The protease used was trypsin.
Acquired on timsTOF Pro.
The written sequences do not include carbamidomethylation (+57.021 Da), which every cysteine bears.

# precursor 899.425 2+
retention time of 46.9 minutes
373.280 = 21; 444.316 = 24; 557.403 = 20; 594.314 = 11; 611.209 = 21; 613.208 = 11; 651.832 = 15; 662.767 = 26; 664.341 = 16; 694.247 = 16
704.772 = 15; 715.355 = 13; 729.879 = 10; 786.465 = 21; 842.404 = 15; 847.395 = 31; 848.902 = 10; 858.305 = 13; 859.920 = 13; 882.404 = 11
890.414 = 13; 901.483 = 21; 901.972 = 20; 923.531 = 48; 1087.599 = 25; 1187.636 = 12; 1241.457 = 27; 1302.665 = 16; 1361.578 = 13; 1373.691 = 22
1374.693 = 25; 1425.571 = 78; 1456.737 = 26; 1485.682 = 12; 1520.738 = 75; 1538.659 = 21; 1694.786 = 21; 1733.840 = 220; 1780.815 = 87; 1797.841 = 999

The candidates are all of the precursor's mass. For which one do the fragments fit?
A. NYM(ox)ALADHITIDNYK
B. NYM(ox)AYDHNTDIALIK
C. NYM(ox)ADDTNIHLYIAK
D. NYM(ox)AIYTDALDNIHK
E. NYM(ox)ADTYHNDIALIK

NYM(ox)ADTYHNDIALIK, choice E. b and y ions matched: 5 for A, 11 for B, 8 for C, 5 for D and 16 for E.

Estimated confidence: 0.99
Explained peaks: 373.28 is y3 +LIK, 444.32 is y4 +A, 557.40 is y5 +I, 786.47 is y7 +ND, 923.53 is y8 +H, 1187.64 is y10 +TY, 594.31 is y10^2, 1302.67 is y11 +D, 651.83 is y11^2, 1373.69 is y12 +A, 1520.74 is y13 +M(ox), 842.40 is y14^2 +Y, 611.21 is b5, 1241.46 is b10, 1425.57 is b12 +IA, 1538.66 is b13 +L, 1456.74 is y13-64, 694.25 is b6-18, 858.31 is b7-17, 1361.58 is b12-64, 704.77 is b12-17^2, 890.41 is parent-18^2, 1797.84 is parent, 1374.69 is y12 iso1